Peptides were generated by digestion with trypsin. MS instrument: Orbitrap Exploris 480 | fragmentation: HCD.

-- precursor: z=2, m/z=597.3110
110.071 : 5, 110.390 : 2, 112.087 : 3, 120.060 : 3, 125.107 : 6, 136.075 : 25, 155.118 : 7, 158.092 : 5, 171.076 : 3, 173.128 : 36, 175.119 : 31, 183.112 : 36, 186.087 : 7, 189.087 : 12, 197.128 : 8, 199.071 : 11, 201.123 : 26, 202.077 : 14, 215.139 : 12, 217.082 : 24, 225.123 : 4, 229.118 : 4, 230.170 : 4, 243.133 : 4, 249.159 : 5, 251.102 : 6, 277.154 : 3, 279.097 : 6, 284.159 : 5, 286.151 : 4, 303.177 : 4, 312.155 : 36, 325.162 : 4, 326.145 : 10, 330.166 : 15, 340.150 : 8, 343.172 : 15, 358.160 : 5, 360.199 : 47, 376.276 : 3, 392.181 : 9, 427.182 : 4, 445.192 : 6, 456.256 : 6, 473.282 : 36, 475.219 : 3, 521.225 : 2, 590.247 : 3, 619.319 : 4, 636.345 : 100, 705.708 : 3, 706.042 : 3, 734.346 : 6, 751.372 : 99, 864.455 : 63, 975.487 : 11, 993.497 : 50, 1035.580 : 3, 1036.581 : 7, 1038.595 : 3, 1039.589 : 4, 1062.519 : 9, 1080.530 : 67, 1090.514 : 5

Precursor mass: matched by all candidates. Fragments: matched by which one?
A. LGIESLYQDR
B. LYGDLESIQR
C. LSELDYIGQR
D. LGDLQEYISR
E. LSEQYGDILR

C.

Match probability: 99%
Labelled peaks: 636.345 -> y5; 751.372 -> y6; 1080.530 -> y9; 864.455 -> y7; 993.497 -> y8; 360.199 -> y3; 473.282 -> y4; 183.112 -> b2-18; 312.155 -> b3-18; 173.128 -> a2; 175.119 -> y1; 201.123 -> b2; 136.075 -> imm(Y); 217.082 -> internal SE; 330.166 -> b3; 343.172 -> y3-17; 189.087 -> internal SE-28; 215.139 -> internal EL-28; 199.071 -> internal SE-18; 975.487 -> y8-18; 1062.519 -> y9-18; 392.181 -> internal LDY; 340.150 -> internal ELD-18; 186.087 -> internal GQ; 445.192 -> internal SELD; 279.097 -> internal DY; 251.102 -> internal DY-28; 456.256 -> y4-17; 734.346 -> y6-17; 358.160 -> internal ELD; 158.092 -> y1-17; 249.159 -> internal YI-28; 225.123 -> internal EL-18; 619.319 -> y5-17; 286.151 -> y2-17; 303.177 -> y2; 243.133 -> internal EL; 229.118 -> internal LD; 277.154 -> internal YI; 112.087 -> imm(R-17); 521.225 -> internal ELDY